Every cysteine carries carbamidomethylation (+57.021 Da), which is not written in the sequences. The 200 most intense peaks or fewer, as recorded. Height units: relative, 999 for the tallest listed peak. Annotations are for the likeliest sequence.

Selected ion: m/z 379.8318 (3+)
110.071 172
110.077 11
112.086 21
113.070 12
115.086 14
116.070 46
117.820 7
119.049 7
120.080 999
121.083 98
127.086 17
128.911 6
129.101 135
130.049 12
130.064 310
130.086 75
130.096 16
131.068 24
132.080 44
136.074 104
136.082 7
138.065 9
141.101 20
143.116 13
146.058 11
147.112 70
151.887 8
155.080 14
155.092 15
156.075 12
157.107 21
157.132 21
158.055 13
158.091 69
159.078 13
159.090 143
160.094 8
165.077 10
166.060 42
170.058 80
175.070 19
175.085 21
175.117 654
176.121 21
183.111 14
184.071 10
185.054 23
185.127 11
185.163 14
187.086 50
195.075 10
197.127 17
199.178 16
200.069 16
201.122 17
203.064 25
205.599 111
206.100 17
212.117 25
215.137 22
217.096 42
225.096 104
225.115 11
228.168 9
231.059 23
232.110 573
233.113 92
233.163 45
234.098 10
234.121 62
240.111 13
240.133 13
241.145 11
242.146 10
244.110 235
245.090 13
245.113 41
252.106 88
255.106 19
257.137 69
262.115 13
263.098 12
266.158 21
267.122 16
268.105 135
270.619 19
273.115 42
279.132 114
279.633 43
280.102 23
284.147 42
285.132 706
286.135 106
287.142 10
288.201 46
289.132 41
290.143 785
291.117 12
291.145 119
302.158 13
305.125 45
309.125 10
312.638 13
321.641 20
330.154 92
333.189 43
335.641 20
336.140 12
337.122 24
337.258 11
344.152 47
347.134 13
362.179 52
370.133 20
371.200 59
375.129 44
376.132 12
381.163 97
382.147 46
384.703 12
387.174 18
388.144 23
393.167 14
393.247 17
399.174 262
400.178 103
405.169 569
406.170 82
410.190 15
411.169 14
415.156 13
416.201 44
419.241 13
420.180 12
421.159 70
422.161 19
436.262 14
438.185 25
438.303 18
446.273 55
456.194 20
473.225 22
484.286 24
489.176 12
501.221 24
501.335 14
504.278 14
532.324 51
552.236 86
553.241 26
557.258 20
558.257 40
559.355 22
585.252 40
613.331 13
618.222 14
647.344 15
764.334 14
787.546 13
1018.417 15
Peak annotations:
ion	m/z
imm. F	120.08
y2	290.14
b2	285.13
y1	175.12
y3	405.17
b3	399.17
imm. H	110.07
imm. W	159.09
y4-NH3++	268.11
y2 13C	291.15
b2 13C	286.14
b3 13C	400.18
imm. F 13C	121.08
HN internal	252.11
y4	552.24
y3 13C	406.17
y1-NH3	158.09
a2	257.14
b3-NH3	382.15
y2-NH3	273.12
a4 13C	558.26
b4	585.25
y4 13C	553.24
DD-CO internal	203.06
HNW internal	438.19
DD internal	231.06
y3-NH3	388.14
y1-H2O	157.11
y1 13C	176.12
imm. R-NH3	112.09
a4	557.26
b2-H2O	267.12
FD internal	263.10
imm. W 13C	160.09
Candidate peptides:
#1 FHNWFDDR with an M+1 precursor | probable
Formula: C53H65N15O14 | Explained intensity: 55% | Backbone bonds with an ion: 6 of 7 | Source protein: Dolichyl-diphosphooligosaccharide--protein glycosyltransferase subunit STT3A (STT3A, P46977) | Species: Homo sapiens | Neutral mass: 1136.474 Da (M+1 peak) | Order not shown by the fragments: F1-H2

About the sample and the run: The sample is from Homo sapiens. The proteins were cleaved with trypsin. Fragmentation mode: HCD.